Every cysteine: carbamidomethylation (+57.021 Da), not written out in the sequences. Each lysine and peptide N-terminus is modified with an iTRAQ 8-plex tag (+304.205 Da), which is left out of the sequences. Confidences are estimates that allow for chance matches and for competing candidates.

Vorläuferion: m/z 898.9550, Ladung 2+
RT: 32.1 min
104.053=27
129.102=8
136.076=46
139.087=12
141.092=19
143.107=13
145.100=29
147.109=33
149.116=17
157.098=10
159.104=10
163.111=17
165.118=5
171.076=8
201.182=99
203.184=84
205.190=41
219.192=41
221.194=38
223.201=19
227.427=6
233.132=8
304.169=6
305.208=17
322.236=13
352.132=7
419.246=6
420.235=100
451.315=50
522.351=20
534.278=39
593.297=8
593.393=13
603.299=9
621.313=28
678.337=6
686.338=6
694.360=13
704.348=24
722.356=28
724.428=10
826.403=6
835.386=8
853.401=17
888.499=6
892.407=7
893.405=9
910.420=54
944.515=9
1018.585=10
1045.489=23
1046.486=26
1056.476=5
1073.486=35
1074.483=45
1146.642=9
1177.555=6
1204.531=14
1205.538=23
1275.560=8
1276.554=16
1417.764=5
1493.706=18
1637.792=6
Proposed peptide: DNSTMGYMAAK (confidence 0.99)
Modified residues: only the fixed ones; Molecular formula: C62[13C]14H125N19[15N]2O24S2; Monoisotopic mass: 1795.9058 Da; Precursor error: -5.8 ppm; Explained intensity: 49%; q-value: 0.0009; Neutral mass: 1795.895 Da; Residues whose order the peaks leave open: none
Labelled peaks: 104.053 immonium M | 136.076 immonium Y | 352.132 int MGY | 420.235 b1 | 451.315 y1 | 522.351 y2 | 534.278 b2 | 593.393 y3 | 603.299 b3-18 | 621.313 b3 | 694.360 a4 | 704.348 b4-18 | 722.356 b4 | 724.428 y4 | 835.386 b5-18 | 853.401 b5 | 892.407 b6-18 | 893.405 b6-17 | 910.420 b6 | 944.515 y6 | 1045.489 a7 | 1046.486 a7 M+1 | 1073.486 b7 | 1074.483 b7 M+1 | 1204.531 b8 | 1275.560 b9

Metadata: Species: Capra hircus. Experimental condition: strain: Anhui white goat; material: ovary; itraq mix: prepubertal and pubertal ovaries. The digestion used trypsin. Instrument for these spectra: Q Exactive HF.